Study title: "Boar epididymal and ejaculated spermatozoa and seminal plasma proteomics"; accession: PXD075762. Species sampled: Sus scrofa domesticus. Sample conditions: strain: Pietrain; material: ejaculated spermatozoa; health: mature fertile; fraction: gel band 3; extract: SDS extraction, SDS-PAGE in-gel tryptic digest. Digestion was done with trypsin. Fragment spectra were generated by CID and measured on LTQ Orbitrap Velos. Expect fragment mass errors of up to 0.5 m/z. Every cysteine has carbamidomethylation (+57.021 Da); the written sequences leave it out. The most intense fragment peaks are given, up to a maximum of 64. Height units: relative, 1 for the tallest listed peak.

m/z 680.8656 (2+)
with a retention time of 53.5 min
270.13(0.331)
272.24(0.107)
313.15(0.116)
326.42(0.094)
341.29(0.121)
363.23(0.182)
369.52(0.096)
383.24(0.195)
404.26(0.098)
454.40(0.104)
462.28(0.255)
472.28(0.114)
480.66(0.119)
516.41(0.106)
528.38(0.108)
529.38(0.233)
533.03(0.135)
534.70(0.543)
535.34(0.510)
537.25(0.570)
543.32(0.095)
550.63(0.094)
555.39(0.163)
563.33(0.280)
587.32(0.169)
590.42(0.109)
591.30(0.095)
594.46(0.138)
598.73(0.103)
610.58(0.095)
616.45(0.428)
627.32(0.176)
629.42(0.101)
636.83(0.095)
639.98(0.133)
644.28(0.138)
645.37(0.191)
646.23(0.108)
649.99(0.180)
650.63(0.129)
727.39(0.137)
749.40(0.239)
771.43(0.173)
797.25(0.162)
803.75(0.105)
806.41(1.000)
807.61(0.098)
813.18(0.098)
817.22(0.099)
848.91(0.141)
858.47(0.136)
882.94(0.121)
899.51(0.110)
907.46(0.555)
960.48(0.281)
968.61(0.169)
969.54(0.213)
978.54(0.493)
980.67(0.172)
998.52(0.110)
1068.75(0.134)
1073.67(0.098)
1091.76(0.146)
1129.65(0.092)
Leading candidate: GLVIATGDATVMGR (almost certain)
Modified residues: none
Molecular formula: C57H101N17O19S
Theoretical neutral mass: 1359.7180 Da
Precursor mass error: -1.0 ppm
Share of listed intensity explained: 44%
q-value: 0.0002
Species: Sus scrofa
Observed mass: 1359.717 Da
Order taken from the database: G1-V3, G13-R14
Annotation:
  363.23 y3+
  462.28 y4+
  563.33 y5+
  749.40 y7+
  806.41 y8+
  907.46 y9+
  978.54 y10+
  270.13 b3+
  383.24 b4+
  555.39 b6+
  727.39 b8+
  899.51 b10+
  998.52 b11+
  1129.65 b12+
  960.48 y10-H2O+
  594.46 b7-H2O+
  454.40 b5+ or y9++
  537.25 b6-H2O+ or y11-H2O++
  807.61 y8+ 13C